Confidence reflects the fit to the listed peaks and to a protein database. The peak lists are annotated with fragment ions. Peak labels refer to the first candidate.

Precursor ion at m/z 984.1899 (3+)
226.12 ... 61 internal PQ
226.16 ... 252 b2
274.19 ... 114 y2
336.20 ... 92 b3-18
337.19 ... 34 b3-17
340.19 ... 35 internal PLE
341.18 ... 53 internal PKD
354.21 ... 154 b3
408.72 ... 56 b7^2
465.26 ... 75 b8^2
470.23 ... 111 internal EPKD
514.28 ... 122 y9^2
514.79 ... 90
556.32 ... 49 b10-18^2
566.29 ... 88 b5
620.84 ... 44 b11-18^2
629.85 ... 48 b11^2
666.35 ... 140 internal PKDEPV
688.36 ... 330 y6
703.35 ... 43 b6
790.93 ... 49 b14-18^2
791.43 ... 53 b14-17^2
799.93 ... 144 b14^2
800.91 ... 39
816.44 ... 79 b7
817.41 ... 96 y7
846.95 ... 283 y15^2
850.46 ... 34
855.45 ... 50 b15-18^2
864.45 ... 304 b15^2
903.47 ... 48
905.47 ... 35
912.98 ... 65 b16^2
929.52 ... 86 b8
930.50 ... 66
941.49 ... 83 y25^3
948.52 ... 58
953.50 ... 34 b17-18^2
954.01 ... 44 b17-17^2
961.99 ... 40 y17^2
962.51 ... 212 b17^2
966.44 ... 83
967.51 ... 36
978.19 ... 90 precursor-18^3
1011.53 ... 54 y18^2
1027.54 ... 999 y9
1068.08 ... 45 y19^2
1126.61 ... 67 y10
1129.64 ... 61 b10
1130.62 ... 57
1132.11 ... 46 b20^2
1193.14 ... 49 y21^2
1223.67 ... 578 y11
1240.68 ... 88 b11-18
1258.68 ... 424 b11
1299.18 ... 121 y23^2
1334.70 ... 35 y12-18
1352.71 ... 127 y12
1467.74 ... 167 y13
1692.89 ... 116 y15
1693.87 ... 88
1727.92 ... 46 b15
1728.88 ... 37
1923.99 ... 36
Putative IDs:
1) KPQPDHILVTEPKDEPVPLEPTSEVR (confidence 0.98)
Modified residues: none; Formula: C131H212N34O43; Mass error: +1.1 ppm; Share of listed intensity explained: 90%; Backbone bonds with an ion: 18 of 25; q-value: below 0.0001; Source protein: 40S ribosomal protein S3 (RpS3, Q5UAP2); Species: Bombyx mori; Residues the ladder does not order: P4-D5, P12-K13, P18-L19, P21-E24, V25-R26

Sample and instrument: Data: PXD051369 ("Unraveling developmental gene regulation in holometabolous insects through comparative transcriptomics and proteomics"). This sample is of Bombyx mori origin. Recorded for this sample: material: whole animal; time: pupa, day 3 post-pupation; stage: pupa. Proteins were proteolysed with trypsin. Instrument and fragmentation method: Orbitrap Exploris 480, HCD.